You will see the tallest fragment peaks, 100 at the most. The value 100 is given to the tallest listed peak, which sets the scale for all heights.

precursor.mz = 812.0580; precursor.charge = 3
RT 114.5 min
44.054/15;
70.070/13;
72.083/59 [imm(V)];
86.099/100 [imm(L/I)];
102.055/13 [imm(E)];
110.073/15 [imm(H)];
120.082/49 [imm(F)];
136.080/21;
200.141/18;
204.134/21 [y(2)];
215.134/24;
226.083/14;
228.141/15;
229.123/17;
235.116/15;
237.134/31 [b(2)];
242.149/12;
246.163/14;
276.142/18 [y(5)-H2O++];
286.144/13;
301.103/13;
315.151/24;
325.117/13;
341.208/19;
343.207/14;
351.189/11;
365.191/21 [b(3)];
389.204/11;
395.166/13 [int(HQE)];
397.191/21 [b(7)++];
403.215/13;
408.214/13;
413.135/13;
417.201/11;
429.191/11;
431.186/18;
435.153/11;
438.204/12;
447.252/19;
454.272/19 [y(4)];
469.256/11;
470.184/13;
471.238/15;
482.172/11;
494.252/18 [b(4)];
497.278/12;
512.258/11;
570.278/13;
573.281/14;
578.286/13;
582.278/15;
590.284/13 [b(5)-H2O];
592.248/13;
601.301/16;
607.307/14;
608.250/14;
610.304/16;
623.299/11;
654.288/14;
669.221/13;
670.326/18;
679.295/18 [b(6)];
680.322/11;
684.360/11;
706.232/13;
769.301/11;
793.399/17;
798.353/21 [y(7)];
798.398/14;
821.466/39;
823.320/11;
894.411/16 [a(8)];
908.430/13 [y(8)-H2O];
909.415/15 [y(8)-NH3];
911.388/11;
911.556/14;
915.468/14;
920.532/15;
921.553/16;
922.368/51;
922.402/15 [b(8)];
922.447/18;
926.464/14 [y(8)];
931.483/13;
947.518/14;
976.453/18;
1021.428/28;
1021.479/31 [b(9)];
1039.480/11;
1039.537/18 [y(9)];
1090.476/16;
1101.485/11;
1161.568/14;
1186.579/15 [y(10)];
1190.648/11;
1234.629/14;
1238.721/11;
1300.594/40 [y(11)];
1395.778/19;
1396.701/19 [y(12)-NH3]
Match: VHQENANEVINFLQNDDHIGK
ID confidence: 0.99
Elemental formula: C104H160N32O36
Calculated mass: 2433.1673 Da
Share of listed intensity explained: 37%
Protein match: Cystathionine beta-lyase (Lreu_0293, A5VI89)
Protein positions: 251-271
Order not fixed by the main ion series: V1-H2, N5-A6, N15-D17, H18-I19, G20-K21

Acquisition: Recorded for this sample: organism: Lactobacillus reuteri; strain: ATCC 23272; material: cell pellet; time: 60 h growth; medium: MRS broth, anaerobic. Proteolytic enzyme: trypsin. Instrument of acquisition: TripleTOF 5600.